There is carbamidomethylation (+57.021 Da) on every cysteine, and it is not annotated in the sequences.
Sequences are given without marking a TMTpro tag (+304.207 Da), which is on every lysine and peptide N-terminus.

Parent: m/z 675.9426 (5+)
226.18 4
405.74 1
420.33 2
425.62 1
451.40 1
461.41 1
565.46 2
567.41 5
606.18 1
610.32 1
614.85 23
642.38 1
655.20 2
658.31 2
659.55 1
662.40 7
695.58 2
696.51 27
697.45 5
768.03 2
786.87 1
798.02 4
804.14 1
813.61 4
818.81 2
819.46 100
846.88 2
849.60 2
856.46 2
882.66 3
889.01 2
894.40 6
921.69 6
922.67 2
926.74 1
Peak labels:
- 226.18: y1^2+ +K
- 819.46: y18^3+
- 894.40: y20^3+ +PQ
- 567.41: b2 +DF
- 696.51: b3 +E
- 921.69: b5 +PQ
- 695.58: y3-NH3
- 697.45: b3 13C
- 922.67: b5 13C
Suggested sequence: DFEPQPGNM(ox)SHPRPW(diox)LGLDHFNK - fair, 65%

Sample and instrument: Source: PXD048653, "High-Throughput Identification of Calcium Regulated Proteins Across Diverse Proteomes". The sample was prepared from Homo sapiens. HEK293T lysate mixed with EGTA, CaCl2, MgCl2 or both, heated 42-62 °C, soluble fraction collected; reduced, alkylated, SP3 cleanup, LysC/trypsin digestion, TMTpro labelling, fractionation; Orbitrap Eclipse LC-MS/MS. The sample: strain: HEK293T; material: cell lysate, soluble fraction after heating; treatment: thermal gradient 42-62 °C (PISA). Enzymatic digestion was performed using trypsin. Instrument: Orbitrap Eclipse; fragmentation: CID. MS2 resolution: low (0.5 m/z tolerance).